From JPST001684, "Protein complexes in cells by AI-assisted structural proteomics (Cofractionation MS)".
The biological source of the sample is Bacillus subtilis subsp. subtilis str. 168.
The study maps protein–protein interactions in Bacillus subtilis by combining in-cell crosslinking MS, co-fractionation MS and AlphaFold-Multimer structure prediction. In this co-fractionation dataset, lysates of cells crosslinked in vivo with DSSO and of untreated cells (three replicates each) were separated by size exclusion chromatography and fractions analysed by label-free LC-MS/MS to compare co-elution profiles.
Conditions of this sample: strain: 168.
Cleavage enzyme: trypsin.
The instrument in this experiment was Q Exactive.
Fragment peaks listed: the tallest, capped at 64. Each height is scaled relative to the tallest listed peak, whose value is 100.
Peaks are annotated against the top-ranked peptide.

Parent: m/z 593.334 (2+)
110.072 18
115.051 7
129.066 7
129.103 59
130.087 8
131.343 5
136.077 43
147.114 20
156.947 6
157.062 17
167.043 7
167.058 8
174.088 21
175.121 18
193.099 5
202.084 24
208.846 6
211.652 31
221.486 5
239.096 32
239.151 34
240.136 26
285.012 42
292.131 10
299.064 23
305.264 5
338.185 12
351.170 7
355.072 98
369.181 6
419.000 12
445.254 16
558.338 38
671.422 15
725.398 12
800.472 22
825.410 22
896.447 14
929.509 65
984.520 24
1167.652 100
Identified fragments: 175.121 -> y1, 445.254 -> y4, 558.338 -> y5, 671.422 -> y6, 800.472 -> y7, 929.509 -> y8, 239.151 -> b2-18, 240.136 -> b2-17, 369.181 -> b3-17
Suggested sequence: QKEEIIQAAR
Confidence: 99%
Close rivals: -
Chemical formula: C50H88N16O17
Bonds covered: 6 of 9
Source protein: ATP synthase subunit b (atpF, P37814)
Position in protein: 96-105
Organism: Bacillus subtilis
Residues the ladder does not order: Q1-K2, Q7-A9